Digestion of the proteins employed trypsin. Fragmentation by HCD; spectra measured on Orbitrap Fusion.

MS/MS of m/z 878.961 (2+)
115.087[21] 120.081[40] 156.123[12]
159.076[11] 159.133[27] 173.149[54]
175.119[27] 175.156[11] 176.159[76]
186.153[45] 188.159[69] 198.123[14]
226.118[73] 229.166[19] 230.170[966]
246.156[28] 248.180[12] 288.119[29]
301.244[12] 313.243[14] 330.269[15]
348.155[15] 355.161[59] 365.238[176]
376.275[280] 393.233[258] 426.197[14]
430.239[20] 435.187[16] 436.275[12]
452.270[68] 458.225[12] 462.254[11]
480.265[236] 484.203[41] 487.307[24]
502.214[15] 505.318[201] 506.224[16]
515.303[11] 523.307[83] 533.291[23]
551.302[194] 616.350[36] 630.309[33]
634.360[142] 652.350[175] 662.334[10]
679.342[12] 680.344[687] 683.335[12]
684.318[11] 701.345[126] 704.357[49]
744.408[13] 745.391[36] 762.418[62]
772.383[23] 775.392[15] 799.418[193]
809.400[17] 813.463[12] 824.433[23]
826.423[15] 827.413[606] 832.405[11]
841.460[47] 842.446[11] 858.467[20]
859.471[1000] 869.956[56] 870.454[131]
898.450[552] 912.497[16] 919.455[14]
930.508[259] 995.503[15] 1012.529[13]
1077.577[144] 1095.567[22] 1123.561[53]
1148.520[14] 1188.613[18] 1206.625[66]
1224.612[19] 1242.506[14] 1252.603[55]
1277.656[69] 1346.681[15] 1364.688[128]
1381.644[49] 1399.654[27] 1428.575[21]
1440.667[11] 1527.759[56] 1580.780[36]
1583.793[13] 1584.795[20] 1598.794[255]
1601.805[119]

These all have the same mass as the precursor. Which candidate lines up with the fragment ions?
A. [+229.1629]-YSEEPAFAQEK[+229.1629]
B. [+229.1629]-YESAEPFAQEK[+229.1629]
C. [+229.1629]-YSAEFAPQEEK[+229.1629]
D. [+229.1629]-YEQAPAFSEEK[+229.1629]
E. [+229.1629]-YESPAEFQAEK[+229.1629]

Answer: C
Matched b and y ions stand at 8 for A, 9 for B, 21 for C, 8 for D and 6 for E.

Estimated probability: 0.99
Peak labels: {"imm(F)": 120.081, "internal SA": 159.076, "internal PQ-CO": 198.123, "internal PQ": 226.118, "intact tag": 230.170, "internal SAE": 288.119, "internal AEF": 348.155, "internal PQE": 355.161, "a1": 365.238, "y1": 376.275, "b1": 393.233, "internal APQE": 426.197, "y5^2": 430.239, "internal SAEF": 435.187, "a2": 452.270, "b2-H2O": 462.254, "b2": 480.265, "internal PQEE": 484.203, "y2-H2O": 487.307, "y2": 505.318, "a3": 523.307, "b3-H2O": 533.291, "b3": 551.302, "y3-H2O": 616.350, "y3": 634.360, "a4": 652.350, "b4-H2O": 662.334, "b4": 680.344, "y4-H2O": 744.408, "y4-NH3": 745.391, "y4": 762.418, "a5": 799.418, "b5-H2O": 809.400, "b5": 827.413, "y5-H2O": 841.460, "y5-NH3": 842.446, "y5": 859.471, "precursor-H2O^2": 869.956, "precursor-NH3^2": 870.454, "b6": 898.450, "y6-H2O": 912.497, "y6": 930.508, "b7": 995.503, "y7": 1077.577, "a8": 1095.567, "b8": 1123.561, "y8-H2O": 1188.613, "y8": 1206.625, "a9": 1224.612, "b9": 1252.603, "y9": 1277.656, "y10-H2O": 1346.681, "y10": 1364.688, "b10": 1381.644}